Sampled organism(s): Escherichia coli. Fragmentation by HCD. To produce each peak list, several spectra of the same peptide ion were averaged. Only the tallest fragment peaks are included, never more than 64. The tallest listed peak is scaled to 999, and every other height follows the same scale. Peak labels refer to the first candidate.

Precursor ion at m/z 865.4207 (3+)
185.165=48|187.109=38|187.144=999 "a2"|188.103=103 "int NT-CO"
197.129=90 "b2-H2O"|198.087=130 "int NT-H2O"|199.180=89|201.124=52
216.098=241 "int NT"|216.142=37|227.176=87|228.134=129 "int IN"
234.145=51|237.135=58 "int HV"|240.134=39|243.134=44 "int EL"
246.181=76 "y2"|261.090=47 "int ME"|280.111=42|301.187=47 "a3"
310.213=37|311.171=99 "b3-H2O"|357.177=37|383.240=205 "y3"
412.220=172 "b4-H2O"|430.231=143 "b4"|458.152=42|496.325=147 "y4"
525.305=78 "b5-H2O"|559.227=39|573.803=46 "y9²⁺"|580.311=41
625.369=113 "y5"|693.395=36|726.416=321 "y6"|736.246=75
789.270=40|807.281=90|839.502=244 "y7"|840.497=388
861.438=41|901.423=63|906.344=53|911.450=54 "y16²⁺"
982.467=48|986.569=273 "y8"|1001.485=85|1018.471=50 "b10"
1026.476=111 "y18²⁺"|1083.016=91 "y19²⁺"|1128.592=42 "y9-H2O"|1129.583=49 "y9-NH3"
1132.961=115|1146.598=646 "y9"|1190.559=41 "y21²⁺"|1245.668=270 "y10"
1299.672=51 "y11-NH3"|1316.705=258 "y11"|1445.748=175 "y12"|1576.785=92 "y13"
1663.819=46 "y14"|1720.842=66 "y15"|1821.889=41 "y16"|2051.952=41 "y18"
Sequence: TINTLN[Deamidated]DTGSMEAVC[Carbamidomethyl]FLTELHVK
Assignment confidence: confident, 99%
Modifications: deamidation on N6 and carbamidomethylation on C15 | Calculated monoisotopic mass: 2593.2404 Da | Bonds covered: 18 of 22 | Taxon: Escherichia coli